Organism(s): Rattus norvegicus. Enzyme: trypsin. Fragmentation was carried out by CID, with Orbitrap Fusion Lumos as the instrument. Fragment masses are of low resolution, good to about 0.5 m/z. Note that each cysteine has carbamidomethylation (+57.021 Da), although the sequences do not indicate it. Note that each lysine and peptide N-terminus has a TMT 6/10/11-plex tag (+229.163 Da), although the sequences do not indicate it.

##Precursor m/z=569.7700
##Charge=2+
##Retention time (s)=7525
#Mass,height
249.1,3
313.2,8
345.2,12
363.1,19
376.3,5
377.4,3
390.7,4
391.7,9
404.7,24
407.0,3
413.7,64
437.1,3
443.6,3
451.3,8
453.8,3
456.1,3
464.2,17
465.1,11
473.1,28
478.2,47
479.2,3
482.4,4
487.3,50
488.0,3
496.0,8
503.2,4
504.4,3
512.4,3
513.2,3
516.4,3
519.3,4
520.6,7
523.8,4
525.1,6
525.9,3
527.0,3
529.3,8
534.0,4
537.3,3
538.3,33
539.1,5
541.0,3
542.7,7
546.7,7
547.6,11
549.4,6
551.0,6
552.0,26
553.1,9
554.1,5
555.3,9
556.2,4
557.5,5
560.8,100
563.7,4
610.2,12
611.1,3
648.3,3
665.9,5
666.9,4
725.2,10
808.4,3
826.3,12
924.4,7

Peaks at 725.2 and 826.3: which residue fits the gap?
That is a gap of 101.1, so it matches threonine (T) (residue mass 101.0).

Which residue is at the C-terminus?
Phenylalanine [F].

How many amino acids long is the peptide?
7 residues long.

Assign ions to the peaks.
313.2	y2 +FF
529.3	y4 +DT
345.2	b1 +D
473.1	b2 +Q
610.2	b3 +H
725.2	b4 +D
363.1	b4++
826.3	b5 +T
413.7	b5++
487.3	b6++ +F
648.3	y5-H2O
456.1	b2-NH3
808.4	b5-H2O
560.8	precursor-H2O++
611.1	b3 isotope

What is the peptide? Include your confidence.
{"DQHDTFF": "98%"}

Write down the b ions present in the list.
b1, b2, b3, b4, b5 and b6.

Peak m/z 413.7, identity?
The peak at m/z 413.7 comes from b5++, that is, the first 5 residues (DQHDT), charge 2+.

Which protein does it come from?
Phenylalanine--tRNA ligase alpha subunit (Farsa, Q505J8), residues 272 to 278 (shared; other genes: 1).

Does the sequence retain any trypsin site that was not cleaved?
Missed sites: 0.